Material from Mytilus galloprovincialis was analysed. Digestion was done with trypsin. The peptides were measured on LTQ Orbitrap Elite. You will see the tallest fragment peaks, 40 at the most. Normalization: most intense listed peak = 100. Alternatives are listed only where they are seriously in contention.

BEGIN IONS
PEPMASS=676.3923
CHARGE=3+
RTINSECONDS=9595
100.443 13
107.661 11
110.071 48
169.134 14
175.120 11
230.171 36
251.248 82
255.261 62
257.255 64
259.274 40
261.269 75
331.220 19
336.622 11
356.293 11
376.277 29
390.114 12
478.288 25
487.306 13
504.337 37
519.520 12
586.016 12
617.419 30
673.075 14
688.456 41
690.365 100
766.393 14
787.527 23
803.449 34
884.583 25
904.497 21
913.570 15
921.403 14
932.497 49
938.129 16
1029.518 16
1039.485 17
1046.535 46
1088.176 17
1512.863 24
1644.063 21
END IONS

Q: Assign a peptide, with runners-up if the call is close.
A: {"(tmt)-TFPDLENPPVAIQK(tmt)": "99%"}

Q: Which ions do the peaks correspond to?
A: whole tag at 230.171 | b1 at 331.220 | y1 at 376.277 | b2 at 478.288 | y2-17 at 487.306 | y2 at 504.337 | y3 at 617.419 | y4 at 688.456 | b4 at 690.365 | y5 at 787.527 | b5 at 803.449 | y6 at 884.583 | a6 at 904.497 | b6 at 932.497 | b7-17 at 1029.518 | b7 at 1046.535

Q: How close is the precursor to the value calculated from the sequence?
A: The deviation from the calculated m/z of 676.3908 is +2.3 ppm.

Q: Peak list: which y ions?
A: y1, y2, y3, y4, y5 and y6.